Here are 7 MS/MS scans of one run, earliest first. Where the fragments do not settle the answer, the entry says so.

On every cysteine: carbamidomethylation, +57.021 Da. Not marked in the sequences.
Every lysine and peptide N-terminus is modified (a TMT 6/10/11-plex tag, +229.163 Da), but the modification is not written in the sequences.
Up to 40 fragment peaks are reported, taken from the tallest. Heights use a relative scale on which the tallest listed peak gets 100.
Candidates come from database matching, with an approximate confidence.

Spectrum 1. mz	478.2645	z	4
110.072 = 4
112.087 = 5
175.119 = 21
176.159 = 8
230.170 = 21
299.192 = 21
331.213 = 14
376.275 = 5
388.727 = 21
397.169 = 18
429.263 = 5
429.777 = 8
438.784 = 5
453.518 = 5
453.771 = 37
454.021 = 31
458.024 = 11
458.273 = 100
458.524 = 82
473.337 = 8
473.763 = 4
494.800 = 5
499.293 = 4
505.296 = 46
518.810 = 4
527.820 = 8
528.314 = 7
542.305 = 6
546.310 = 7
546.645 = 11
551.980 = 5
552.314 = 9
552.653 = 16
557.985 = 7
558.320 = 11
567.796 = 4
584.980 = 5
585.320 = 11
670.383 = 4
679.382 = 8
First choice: S[Phospho]PPKADDKER [0.90]
What each peak is:
* 112.087 = immonium R-NH3
* 175.119 = y1
* 230.170 = intact tag
* 331.213 = y3++
* 388.727 = y4++
* 397.169 = b1
* 453.771 = precursor-H3PO4++++
* 454.021 = precursor-H3PO4++++ M+1
* 473.763 = precursor-H2O++++
* 505.296 = y9+++
* 518.810 = b6-H3PO4++
* 567.796 = b6++

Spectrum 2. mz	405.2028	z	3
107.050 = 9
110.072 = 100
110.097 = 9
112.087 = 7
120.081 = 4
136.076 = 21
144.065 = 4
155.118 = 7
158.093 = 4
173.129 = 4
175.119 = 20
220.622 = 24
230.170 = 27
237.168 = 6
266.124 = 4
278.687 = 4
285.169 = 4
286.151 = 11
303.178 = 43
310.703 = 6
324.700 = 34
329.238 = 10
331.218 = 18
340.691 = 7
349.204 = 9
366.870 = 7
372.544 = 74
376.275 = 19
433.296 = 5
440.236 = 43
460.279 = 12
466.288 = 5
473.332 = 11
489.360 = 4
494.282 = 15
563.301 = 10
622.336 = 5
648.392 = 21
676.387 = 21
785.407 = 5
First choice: TYS[Phospho]LHQR [0.99]
What each peak is:
* 110.072 = immonium H
* 112.087 = immonium R-NH3
* 136.076 = immonium Y
* 158.093 = y1-NH3
* 175.119 = y1
* 220.622 = y3++
* 230.170 = intact tag
* 266.124 = internal-HQ
* 285.169 = y2-H2O
* 286.151 = y2-NH3
* 303.178 = y2
* 331.218 = b1
* 372.544 = precursor-H3PO4+++
* 440.236 = y3
* 466.288 = a2
* 494.282 = b2
* 563.301 = b3-H3PO4
* 622.336 = y5-H3PO4
* 676.387 = b4-H3PO4
* 785.407 = y6-H3PO4

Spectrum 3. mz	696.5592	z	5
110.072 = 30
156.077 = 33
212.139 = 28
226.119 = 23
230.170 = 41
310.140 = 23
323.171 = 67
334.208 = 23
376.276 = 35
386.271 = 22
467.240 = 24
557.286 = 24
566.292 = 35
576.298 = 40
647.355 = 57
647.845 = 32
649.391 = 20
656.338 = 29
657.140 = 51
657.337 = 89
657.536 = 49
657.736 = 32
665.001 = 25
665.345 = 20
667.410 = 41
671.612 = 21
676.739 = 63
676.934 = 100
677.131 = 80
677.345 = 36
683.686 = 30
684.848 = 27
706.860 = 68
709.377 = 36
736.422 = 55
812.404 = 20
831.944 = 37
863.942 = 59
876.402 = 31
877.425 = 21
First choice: RPTT[Phospho]PAPTPTTPPQPPDPSKPPPGPM[Oxidation]QH [0.75]; or RPT[Phospho]TPAPTPTTPPQPPDPSKPPPGPM[Oxidation]QH [0.10]
What each peak is under the best match:
* 110.072 = immonium H
* 156.077 = y1
* 230.170 = intact tag
* 310.140 = internal-PPD
* 323.171 = internal-PPQ
* 334.208 = b4-H3PO4++
* 386.271 = b1
* 467.240 = b6++
* 557.286 = b8-H2O++
* 566.292 = b8++
* 576.298 = y14+++
* 656.338 = b10-H2O++
* 665.345 = b10++
* 667.410 = b4-H3PO4
* 683.686 = y17+++
* 706.860 = b11-H2O++
* 709.377 = y11++
* 812.404 = y8-CH4SO
* 831.944 = y14-CH4SO++
* 863.942 = y14++
* 876.402 = y8

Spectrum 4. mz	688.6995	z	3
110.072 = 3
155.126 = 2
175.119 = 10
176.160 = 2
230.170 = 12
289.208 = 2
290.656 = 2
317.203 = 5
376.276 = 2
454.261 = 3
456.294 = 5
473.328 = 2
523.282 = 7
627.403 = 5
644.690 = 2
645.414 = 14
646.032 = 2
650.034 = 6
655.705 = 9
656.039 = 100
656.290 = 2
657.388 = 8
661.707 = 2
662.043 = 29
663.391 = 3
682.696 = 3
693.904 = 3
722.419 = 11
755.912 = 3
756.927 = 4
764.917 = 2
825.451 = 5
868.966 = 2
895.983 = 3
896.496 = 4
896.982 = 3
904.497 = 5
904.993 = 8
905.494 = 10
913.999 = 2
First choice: SHS[Phospho]GPAGSFNKPAIR [0.90]
What each peak is:
* 110.072 = immonium H
* 175.119 = y1
* 230.170 = intact tag
* 289.208 = a1
* 290.656 = b4-H3PO4++
* 317.203 = b1
* 454.261 = b2
* 456.294 = y4
* 523.282 = b3-H3PO4
* 656.039 = precursor-H3PO4+++
* 682.696 = precursor-H2O+++
* 693.904 = y11++
* 722.419 = y12++
* 755.912 = b11-H3PO4++
* 756.927 = y13-H3PO4++
* 825.451 = y14-H3PO4++
* 896.496 = b14-H3PO4++

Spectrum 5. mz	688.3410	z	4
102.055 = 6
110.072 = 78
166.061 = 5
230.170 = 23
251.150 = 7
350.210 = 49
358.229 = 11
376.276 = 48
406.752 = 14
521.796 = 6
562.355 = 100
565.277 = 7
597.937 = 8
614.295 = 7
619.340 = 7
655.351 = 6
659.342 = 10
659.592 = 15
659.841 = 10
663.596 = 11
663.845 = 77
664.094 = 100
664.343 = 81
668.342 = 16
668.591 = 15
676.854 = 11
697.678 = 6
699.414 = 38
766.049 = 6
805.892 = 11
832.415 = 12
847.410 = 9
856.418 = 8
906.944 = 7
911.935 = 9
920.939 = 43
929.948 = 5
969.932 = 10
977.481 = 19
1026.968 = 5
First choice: QHS[Phospho]KSNDDEETEIHWK [0.60]; or QHSKS[Phospho]NDDEETEIHWK [0.40]
What each peak is under the best match:
* 102.055 = immonium E
* 110.072 = immonium H
* 230.170 = intact tag
* 251.150 = internal-IH
* 350.210 = y3++
* 358.229 = b1
* 376.276 = y1
* 406.752 = y4++
* 521.796 = y6++
* 562.355 = y2
* 619.340 = b7-H3PO4++
* 663.845 = precursor-H3PO4++++
* 664.094 = precursor-H3PO4++++ M+1
* 664.343 = precursor-H3PO4++++ M+2
* 676.854 = b8-H3PO4++
* 699.414 = y3
* 805.892 = b10-H3PO4++
* 856.418 = b11-H3PO4++
* 920.939 = b12-H3PO4++
* 969.932 = b12++
* 977.481 = b13-H3PO4++

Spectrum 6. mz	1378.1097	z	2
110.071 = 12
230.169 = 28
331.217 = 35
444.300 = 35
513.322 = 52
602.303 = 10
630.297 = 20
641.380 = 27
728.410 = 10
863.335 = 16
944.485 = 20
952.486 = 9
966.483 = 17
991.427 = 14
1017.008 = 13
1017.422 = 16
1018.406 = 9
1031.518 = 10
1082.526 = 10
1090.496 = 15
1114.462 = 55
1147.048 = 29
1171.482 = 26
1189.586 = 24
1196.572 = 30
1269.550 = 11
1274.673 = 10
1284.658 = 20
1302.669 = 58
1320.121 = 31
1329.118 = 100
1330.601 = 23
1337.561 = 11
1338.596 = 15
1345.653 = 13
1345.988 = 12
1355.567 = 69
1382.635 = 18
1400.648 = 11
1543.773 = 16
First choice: TLS[Phospho]QSSESGTLPSGPPGHTMEVSC [0.90]
What each peak is:
* 110.071 = immonium H
* 230.169 = intact tag
* 331.217 = b1
* 444.300 = b2
* 513.322 = b3-H3PO4
* 641.380 = b4-H3PO4
* 728.410 = b5-H3PO4
* 863.335 = y7
* 944.485 = b7-H3PO4
* 966.483 = b18-H3PO4++
* 1017.008 = b19-H3PO4++
* 1031.518 = b8-H3PO4
* 1082.526 = b20-H3PO4++
* 1114.462 = y10
* 1147.048 = b21-H3PO4++
* 1171.482 = y11
* 1189.586 = b10-H3PO4
* 1196.572 = b22-H3PO4++
* 1269.550 = b10-H2O
* 1302.669 = b11-H3PO4
* 1329.118 = precursor-H3PO4++
* 1337.561 = y13-H2O
* 1355.567 = y13
* 1382.635 = b11-H2O
* 1400.648 = b11
* 1543.773 = b14-H3PO4

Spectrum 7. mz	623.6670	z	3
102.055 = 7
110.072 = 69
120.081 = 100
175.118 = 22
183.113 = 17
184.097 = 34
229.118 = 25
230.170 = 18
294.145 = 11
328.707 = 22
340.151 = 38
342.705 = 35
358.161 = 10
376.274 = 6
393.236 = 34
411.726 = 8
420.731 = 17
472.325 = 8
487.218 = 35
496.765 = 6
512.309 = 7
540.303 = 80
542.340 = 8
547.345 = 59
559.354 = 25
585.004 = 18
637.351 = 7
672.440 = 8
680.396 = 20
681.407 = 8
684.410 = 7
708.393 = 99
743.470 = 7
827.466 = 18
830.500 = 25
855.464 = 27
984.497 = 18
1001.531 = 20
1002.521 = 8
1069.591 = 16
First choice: LFGHS[Phospho]STSALSAILR [0.50]; or LFGHSS[Phospho]TSALSAILR [0.45]
What each peak is under the best match:
* 110.072 = immonium H
* 120.081 = immonium F
* 175.118 = y1
* 230.170 = intact tag
* 342.705 = b4++
* 420.731 = b6-H3PO4++
* 472.325 = y4
* 542.340 = y5-NH3
* 547.345 = b3
* 559.354 = y5
* 672.440 = y6
* 684.410 = b4
* 743.470 = y7
* 830.500 = y8

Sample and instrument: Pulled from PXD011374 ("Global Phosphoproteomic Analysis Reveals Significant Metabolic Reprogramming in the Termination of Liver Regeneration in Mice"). The specimen is from Mus musculus. The study maps protein phosphorylation in mouse liver at day 5 after partial hepatectomy, the termination phase of liver regeneration. It compares this with control liver. Samples were TMT-labelled and pooled, fractionated by high-pH reverse-phase chromatography, and phosphopeptides were enriched before LC-MS/MS. Liver lysed in 8 M urea, reduced, alkylated and trypsin-digested. Peptides TMT-labelled and pooled, fractionated by high-pH reverse-phase HPLC into 12 fractions, IMAC phosphopeptide enrichment, then LC-MS/MS on a Q Exactive Plus. Sample conditions: material: liver; extract: phosphopeptides (IMAC enrichment). Cleaved with trypsin. The fragmentation method was HCD, and the measurements were made on Q Exactive Plus.